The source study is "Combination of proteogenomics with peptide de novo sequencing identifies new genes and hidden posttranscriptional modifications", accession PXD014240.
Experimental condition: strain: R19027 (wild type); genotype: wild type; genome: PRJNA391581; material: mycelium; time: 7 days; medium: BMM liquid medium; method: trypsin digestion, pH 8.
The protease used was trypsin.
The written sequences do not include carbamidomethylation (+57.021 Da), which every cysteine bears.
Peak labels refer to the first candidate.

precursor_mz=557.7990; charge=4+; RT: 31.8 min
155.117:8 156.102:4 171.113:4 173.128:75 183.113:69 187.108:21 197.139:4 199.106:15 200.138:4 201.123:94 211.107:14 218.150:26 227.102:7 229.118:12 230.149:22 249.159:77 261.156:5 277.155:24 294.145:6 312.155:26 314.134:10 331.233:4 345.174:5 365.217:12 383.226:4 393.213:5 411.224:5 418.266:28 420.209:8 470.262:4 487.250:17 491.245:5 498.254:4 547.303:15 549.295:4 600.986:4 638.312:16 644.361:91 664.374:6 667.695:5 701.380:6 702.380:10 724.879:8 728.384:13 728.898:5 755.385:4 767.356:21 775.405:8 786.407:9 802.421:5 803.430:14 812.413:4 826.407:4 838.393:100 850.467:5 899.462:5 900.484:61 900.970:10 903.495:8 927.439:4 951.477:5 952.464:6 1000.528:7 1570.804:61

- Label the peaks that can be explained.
  218.150 -> y2; 331.233 -> y3; 418.266 -> y4; 547.303 -> y5; 644.361 -> y6; 1000.528 -> y10; 1570.804 -> y15; 900.484 -> y17++; 229.118 -> b2; 200.138 -> y2-H2O; 211.107 -> b2-H2O; 312.155 -> b3-H2O; 411.224 -> b4-H2O; 755.385 -> b7-H2O; 201.123 -> a2; 171.113 -> internal-GI; 199.106 -> internal-TP; 227.102 -> internal-PE; 230.149 -> internal-TK; 314.134 -> internal-PES; 345.174 -> internal-TKD; 498.254 -> internal-PESLA

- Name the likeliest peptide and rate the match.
  1. EVTVTKDEGIRPGTTPESLAK (0.99)
Further peaks fit a co-eluting peptide: YLAEFASGEK/2 at m/z 557.77, with 277.155 -> b2; 420.209 -> y4; 491.245 -> y5; 638.312 -> y6; 767.356 -> y7; 838.393 -> y8; 951.477 -> y9